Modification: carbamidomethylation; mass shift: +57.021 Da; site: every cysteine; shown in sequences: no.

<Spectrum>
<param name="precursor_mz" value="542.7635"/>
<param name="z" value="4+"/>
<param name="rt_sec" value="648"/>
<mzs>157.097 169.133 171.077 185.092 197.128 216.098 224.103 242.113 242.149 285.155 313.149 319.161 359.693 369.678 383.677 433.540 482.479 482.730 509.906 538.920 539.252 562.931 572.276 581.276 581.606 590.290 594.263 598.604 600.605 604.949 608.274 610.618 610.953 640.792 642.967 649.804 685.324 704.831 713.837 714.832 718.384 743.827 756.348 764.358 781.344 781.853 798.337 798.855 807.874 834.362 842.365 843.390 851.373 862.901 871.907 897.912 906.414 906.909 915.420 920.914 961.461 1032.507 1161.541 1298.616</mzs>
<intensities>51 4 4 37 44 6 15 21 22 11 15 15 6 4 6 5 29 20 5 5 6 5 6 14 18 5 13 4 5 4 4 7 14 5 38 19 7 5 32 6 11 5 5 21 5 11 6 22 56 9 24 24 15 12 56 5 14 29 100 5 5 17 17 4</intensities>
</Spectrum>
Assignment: AAVPSGASTGAHEANEKRDGDK
Confidence: confident
Could also be: none
Chemical formula: C87H142N30O35; Explained intensity: 83%; Backbone bonds with an ion: 15 of 21; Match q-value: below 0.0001; Source protein: Enolase (eno, B8GW68)
Peak identities:
mz,ion
157.097,internal PS-CO
169.133,internal VP-CO
185.092,internal PS
197.128,internal VP
216.098,internal SGA
224.103,internal PSG-H2O
242.113,internal PSG
242.149,b(3)
313.149,internal PSGA
319.161,y(3)
359.693,y(6)²⁺
433.540,y(11)³⁺
482.479,y(19)⁴⁺
482.730,y(19)⁴⁺ iso1
509.906,y(14)³⁺
538.920,y(15)³⁺
539.252,y(15)³⁺ iso1
572.276,y(5)-H2O
581.276,y(10)²⁺
581.606,y(17)³⁺
590.290,y(5)
610.618,y(18)³⁺
610.953,y(18)³⁺ iso1
640.792,y(11)-H2O²⁺
642.967,y(19)³⁺
649.804,y(11)²⁺
685.324,y(12)²⁺
704.831,y(13)-H2O²⁺
713.837,y(13)²⁺
718.384,y(6)
764.358,y(14)²⁺
807.874,y(15)²⁺
843.390,y(16)²⁺
862.901,y(17)-H2O²⁺
871.907,y(17)²⁺
906.414,y(18)-H2O²⁺
906.909,y(18)-NH3²⁺
915.420,y(18)²⁺
961.461,y(8)
1032.507,y(9)
1161.541,y(10)
1298.616,y(11)

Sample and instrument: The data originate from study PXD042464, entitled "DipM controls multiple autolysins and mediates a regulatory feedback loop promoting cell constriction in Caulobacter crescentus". The sample was obtained from Caulobacter vibrioides. The sample: strain: NA1000 derivative; material: cells; extract: anti-FLAG co-immunoprecipitation after formaldehyde crosslinking. Digested with trypsin. Instrument: Q Exactive Plus; fragmentation: HCD.